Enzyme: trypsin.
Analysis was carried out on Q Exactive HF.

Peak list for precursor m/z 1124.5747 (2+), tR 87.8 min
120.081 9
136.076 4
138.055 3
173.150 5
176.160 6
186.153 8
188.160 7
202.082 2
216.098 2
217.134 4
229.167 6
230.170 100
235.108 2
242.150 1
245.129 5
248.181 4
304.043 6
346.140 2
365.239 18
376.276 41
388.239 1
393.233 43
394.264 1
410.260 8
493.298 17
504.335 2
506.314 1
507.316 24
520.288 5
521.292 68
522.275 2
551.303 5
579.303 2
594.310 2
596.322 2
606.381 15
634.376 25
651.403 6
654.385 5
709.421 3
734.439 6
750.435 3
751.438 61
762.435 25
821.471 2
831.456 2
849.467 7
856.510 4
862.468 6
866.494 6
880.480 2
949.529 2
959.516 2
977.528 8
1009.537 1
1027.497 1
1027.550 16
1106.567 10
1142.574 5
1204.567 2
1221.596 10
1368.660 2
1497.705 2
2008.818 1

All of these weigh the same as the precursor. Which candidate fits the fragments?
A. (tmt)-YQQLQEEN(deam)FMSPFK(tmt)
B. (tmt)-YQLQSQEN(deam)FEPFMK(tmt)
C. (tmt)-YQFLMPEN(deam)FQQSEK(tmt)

(tmt)-YQLQSQEN(deam)FEPFMK(tmt), choice B. The b and y ion matches total 4 for A, 17 for B and 4 for C.

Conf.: very strong
Assignments:
| m/z | ion |
|---|---|
| 376.276 | y1 +K(tmt) |
| 507.316 | y2 +M |
| 654.385 | y3 +F |
| 751.438 | y4 +P |
| 880.480 | y5 +E |
| 1027.550 | y6 +F |
| 1142.574 | y7 +N(deam) |
| 393.233 | b1 +(tmt)-Y |
| 521.292 | b2 +Q |
| 634.376 | b3 +L |
| 762.435 | b4 +Q |
| 849.467 | b5 +S |
| 977.528 | b6 +Q |
| 1106.567 | b7 +E |
| 1221.596 | b8 +N(deam) |
| 1368.660 | b9 +F |
| 1497.705 | b10 +E |
| 862.468 | y5-H2O |
| 1009.537 | y6-H2O |
| 831.456 | b5-H2O |
| 959.516 | b6-H2O |
| 1204.567 | b8-NH3 |
| 365.239 | a1 |
| 493.298 | a2 |
| 606.381 | a3 |
| 734.439 | a4 |
| 821.471 | a5 |
| 949.529 | a6 |
| 216.098 | int QS |
| 217.134 | int PF-CO |
| 242.150 | int QL |
| 245.129 | int PF |
| 120.081 | Imm-F |
| 136.076 | Imm-Y |
| 230.170 | intact tag |